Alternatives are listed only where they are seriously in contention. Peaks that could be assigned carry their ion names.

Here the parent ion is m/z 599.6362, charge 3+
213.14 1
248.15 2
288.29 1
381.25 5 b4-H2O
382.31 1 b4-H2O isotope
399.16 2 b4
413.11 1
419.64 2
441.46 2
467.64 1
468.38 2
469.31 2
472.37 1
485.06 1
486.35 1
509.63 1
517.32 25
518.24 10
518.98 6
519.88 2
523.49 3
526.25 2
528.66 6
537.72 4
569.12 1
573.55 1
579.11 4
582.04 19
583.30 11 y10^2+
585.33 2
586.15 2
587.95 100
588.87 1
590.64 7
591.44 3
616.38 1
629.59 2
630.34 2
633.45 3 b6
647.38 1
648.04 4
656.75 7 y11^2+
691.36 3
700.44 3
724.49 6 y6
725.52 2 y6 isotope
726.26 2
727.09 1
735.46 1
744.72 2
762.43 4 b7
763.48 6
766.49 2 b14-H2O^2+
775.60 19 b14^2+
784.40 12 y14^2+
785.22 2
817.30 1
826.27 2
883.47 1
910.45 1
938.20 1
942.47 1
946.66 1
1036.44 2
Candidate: ETPASFEPTIDYVVTK
Confidence: almost certain, 99%
PTMs: none
Elemental formula: C82H125N17O28
Calculated monoisotopic mass: 1795.8880 Da
Mass error: -0.7 ppm
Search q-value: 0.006
Observed mass: 1795.887 Da
Order not shown by the fragments: E1-T2, P3-A4, P8-I10, D11-V14, T15-K16

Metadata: For digestion, trypsin was used. Instrument: LTQ Orbitrap, CID. The fragment scans are low resolution (about ±0.5 m/z).